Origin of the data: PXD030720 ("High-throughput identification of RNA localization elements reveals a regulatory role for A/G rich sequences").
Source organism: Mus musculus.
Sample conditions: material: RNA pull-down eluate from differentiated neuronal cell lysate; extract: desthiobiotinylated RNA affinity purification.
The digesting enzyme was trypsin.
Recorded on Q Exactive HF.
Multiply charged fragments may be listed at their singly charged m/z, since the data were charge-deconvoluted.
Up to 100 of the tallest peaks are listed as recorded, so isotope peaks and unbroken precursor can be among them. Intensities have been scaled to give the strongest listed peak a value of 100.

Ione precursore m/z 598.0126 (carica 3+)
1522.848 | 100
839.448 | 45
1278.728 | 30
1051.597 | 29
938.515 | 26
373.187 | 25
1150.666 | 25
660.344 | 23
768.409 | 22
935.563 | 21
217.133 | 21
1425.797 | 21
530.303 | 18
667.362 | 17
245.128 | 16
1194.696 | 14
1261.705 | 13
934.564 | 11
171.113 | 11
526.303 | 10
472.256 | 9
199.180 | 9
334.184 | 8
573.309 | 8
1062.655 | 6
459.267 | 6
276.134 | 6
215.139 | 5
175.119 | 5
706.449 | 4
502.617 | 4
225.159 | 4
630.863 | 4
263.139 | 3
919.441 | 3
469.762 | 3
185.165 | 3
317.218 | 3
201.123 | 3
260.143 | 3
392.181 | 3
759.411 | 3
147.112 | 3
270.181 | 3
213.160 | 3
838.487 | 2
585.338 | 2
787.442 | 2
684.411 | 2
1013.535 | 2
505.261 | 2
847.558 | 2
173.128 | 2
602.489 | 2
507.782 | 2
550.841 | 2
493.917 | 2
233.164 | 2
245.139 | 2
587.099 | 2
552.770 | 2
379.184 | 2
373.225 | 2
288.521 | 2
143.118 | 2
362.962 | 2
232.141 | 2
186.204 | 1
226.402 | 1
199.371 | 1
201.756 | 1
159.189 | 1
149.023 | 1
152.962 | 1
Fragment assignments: {"175.119": "y1", "459.267": "y4", "530.303": "y5", "667.362": "y6", "334.184": "y6^2", "768.409": "y7", "839.448": "y8", "938.515": "y9", "469.762": "y9^2", "1051.597": "y10", "526.303": "y10^2", "1150.666": "y11", "1278.728": "y12", "1425.797": "y13", "1522.848": "y14", "171.113": "b2", "270.181": "b3", "1261.705": "y12-NH3", "630.863": "y12-H2O^2", "935.563": "b9-H2O", "143.118": "a2", "185.165": "int. VL-CO", "213.160": "int. VL", "217.133": "int. PF-CO", "245.128": "int. PF", "276.134": "int. FQ", "373.187": "int. PFQ", "472.256": "int. VPFQ", "585.338": "int. PFQVL", "684.411": "int. PFQVLV"}
Assignment: LGVPFQVLVATHAGLNR
Estimated probability: 0.99
Molecular formula: C82H134N24O21; Calculated mass: 1791.0155 Da; Backbone bonds with an ion: 13 of 16; Precursor neutral mass: 1791.016 Da; Residues the ladder does not order: L1-G2, G14-N16